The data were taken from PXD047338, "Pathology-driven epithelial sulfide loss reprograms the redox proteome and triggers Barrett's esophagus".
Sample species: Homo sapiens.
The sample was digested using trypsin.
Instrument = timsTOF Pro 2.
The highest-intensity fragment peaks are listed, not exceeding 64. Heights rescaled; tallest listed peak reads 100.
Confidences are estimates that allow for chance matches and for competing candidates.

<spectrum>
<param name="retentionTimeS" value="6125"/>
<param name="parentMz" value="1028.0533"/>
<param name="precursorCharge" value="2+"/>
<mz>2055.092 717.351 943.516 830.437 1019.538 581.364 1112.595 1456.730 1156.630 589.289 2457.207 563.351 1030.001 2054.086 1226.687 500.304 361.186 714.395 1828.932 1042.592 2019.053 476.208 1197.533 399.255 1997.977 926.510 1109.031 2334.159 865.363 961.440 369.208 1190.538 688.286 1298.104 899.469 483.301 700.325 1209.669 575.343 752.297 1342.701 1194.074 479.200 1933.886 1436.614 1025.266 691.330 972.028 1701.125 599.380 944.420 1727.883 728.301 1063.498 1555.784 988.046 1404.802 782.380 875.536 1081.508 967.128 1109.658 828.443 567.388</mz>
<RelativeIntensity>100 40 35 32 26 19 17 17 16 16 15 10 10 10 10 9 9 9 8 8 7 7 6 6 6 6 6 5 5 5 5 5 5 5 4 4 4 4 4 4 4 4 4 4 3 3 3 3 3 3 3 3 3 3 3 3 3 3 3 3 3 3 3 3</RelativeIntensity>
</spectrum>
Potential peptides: {"ILTATVDNANVLLQIDN[Deamidated]AR": "95%"}
Mods: deamidation on N17 | Molecular formula: C88H151N25O31 | Monoisotopic mass: 2054.1008 Da | Precursor error: -4.2 ppm | Explained intensity: 68% | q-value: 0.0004 | Protein match: Keratin, type I cytoskeletal 14 (KRT14, P02533) | Location: 176-194 | Species: Homo sapiens | Neutral mass: 2054.092 Da | Order not fixed by the main ion series: N17-R19
Explained peaks: y3 at 361.186 | y4 at 476.208 | y5 at 589.289 | y6 at 717.351 | y7 at 830.437 | y8 at 943.516 | y9 at 1042.592 | y10 at 1156.630 | y13 at 1456.730 | y14 at 1555.784 | y16 at 1727.883 | y17 at 1828.932 | b4 at 399.255 | b5 at 500.304 | b6 at 599.380 | b7 at 714.395 | b8 at 828.443 | b9 at 899.469 | b11 at 1112.595 | y6-NH3 at 700.325 | y8-NH3 at 926.510 | y11-H2O at 1209.669 | b6-H2O at 581.364 | p-NH3²⁺ at 1019.538 | p at 2055.092